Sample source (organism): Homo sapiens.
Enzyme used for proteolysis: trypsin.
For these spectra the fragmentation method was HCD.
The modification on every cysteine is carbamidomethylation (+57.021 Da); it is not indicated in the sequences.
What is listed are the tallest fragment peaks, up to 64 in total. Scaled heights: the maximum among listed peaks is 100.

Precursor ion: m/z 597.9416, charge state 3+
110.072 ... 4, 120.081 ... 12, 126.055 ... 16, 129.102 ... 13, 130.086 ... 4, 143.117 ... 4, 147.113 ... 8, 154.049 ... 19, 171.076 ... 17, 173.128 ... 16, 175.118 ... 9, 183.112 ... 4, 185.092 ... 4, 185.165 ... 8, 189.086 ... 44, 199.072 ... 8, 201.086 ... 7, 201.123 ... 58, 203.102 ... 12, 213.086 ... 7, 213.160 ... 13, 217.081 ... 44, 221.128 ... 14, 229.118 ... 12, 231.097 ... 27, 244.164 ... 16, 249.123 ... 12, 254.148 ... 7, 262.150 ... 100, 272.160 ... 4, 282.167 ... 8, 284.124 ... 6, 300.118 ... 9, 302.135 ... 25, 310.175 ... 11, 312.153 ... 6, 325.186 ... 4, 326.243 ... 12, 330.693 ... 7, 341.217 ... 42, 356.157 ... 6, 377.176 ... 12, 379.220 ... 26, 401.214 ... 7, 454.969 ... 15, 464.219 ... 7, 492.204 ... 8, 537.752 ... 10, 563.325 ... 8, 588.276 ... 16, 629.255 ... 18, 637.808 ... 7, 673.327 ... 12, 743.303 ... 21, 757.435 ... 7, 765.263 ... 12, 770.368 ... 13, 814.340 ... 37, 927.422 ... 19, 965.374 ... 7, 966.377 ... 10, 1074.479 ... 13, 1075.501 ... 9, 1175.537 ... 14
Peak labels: immonium H 110.072, immonium F 120.081, int(VT-CO) 173.128, y1 175.118, int(VT-H2O) 183.112, a2 189.086, b2-H2O 199.072, int(EA) 201.086, int(VT) 201.123, int(Q[Deamidated]T-CO) 203.102, int(Q[Deamidated]T-H2O) 213.086, b2 217.081, int(TF-CO) 221.128, int(Q[Deamidated]T) 231.097, int(TF) 249.123, int(AVT-H2O) 254.148, y2 262.150, int(AVT) 272.160, int(TEA-H2O) 284.124, b3-H2O 300.118, int(TEA) 302.135, y3 377.176, y8^2+ 464.219, y4 492.204, y9^2+ 537.752, y10^2+ 588.276, y5 629.255, y11^2+ 637.808, y12^2+ 673.327, y6 743.303, y7 814.340, y8 927.422, y9 1074.479, y10 1175.537
Proposed peptide: SQ[Deamidated]TEAVTFLANHDDSR
Confidence: near certain, 99%
Calculated mass: 1790.8071 Da; Protein match: Polymerase delta-interacting protein 2 (POLDIP2, Q9Y2S7); Observed mass: 1790.803 Da; Stretches of unproven order: S1-Q2, T3-E4